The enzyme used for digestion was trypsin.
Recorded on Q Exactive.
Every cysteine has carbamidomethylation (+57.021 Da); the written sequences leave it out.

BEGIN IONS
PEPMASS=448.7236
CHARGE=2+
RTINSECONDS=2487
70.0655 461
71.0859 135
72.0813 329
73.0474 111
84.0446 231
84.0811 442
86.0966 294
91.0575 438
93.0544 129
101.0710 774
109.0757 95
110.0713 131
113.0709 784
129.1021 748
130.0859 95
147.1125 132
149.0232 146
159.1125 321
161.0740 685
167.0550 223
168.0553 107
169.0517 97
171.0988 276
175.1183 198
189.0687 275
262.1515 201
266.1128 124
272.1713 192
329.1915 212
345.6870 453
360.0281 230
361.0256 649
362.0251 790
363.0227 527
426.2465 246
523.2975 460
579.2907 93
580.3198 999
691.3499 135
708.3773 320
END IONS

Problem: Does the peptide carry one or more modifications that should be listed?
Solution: Modifications to report: none.

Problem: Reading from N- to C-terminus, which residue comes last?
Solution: R = arginine.

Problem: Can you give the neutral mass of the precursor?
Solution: The calculation (m/z − 1.00728) × 2 returns 895.433 Da.

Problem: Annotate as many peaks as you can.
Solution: y1 +R at 175.12 | y2 +P at 272.17 | y3 +G at 329.19 | y4 +P at 426.25 | y5 +P at 523.30 | y5 2+ at 262.15 | y6 +G at 580.32 | y7 +Q at 708.38 | b2 +GM at 189.07 | y7-NH3 at 691.35 | a2 at 161.07 | immonium P at 70.07 | immonium Q-NH3 at 84.04 | immonium Q at 101.07

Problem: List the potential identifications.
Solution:
- GMQGPPGPR, very strong

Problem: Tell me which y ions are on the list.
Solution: y1, y2, y3, y4, y5, y6 and y7.